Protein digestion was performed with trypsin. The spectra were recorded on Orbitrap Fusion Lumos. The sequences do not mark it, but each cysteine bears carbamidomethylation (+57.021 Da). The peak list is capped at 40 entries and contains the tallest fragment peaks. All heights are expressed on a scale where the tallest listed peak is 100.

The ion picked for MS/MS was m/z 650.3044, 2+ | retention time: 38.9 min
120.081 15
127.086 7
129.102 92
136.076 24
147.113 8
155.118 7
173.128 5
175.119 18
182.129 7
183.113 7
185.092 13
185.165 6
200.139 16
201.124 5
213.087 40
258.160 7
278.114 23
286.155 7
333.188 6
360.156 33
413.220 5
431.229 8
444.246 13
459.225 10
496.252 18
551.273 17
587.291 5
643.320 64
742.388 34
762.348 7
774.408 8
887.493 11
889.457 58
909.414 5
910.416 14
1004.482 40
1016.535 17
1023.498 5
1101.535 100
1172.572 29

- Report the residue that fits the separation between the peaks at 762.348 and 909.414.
  Taking the difference yields 147.066, in agreement with phenylalanine (F), residue mass 147.068.

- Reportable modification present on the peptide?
  Nope.

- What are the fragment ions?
  147.11: y1 +K, 444.25: y4 +PEA, 762.35: y7 +TGC, 909.41: y8 +F, 278.11: b2 +YN, 129.10: y1-H2O, 200.14: y2-H2O, 201.12: y2-NH3, 1004.48: y9-H2O, 120.08: immonium F, 136.08: immonium Y

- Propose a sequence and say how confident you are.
  #1 YNIFTGCPEAK [firm]

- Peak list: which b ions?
  b2.

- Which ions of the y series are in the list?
  y1, y4, y7 and y8.

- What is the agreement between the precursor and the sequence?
  Error in ppm: -1.8 (calculated m/z 650.3055).